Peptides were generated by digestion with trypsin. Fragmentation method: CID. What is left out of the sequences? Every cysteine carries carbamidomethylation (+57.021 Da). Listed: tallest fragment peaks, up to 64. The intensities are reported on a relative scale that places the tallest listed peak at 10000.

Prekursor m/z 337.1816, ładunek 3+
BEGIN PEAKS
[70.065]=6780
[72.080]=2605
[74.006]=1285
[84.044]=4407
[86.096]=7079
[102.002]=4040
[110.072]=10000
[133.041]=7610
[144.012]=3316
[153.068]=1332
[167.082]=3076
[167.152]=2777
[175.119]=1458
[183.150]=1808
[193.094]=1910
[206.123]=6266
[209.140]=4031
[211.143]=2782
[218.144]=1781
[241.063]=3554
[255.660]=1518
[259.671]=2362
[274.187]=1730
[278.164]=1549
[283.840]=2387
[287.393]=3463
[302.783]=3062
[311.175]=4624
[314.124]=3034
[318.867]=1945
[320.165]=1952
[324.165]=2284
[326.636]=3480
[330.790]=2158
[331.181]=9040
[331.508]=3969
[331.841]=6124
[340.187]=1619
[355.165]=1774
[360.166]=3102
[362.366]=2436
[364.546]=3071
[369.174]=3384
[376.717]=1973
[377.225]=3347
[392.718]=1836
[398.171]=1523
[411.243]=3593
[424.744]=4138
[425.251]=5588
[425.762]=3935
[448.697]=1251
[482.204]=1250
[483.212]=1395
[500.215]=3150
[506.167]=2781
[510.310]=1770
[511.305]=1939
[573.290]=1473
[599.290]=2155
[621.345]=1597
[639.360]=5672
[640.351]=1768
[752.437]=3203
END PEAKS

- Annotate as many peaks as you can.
  y1 +R (175.119); y2 +V (274.187); y3 +H (411.243); y3^2 (206.123); y4 +V (510.310); y4^2 (255.660); y5 +E (639.360); y6 +L (752.437); y6^2 (376.717); y7^2 +P (425.251); b4 (500.215); b5 +V (599.290); y5-H2O (621.345); y5-H2O^2 (311.175); b4-H2O (482.204); a1 (133.041); precursor-H2O^3 (331.181); precursor-NH3^3 (331.508); internal-PL-CO (183.150); internal-PL (211.143); internal-PLE (340.187); imm(P) (70.065); imm(V) (72.080); imm(E-H2O) (84.044); imm(L/I) (86.096); imm(H) (110.072)

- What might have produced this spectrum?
  * CPLEVHVR [firm]

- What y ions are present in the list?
  y1, y2, y3, y4, y5, y6 and y7.

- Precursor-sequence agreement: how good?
  Compared with the calculated m/z (337.1798), the error amounts to +5.4 ppm.

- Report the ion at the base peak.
  The ion imm(H) gives the peak at m/z 110.072; it corresponds to the immonium ion of histidine.

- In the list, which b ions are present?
  b4 and b5.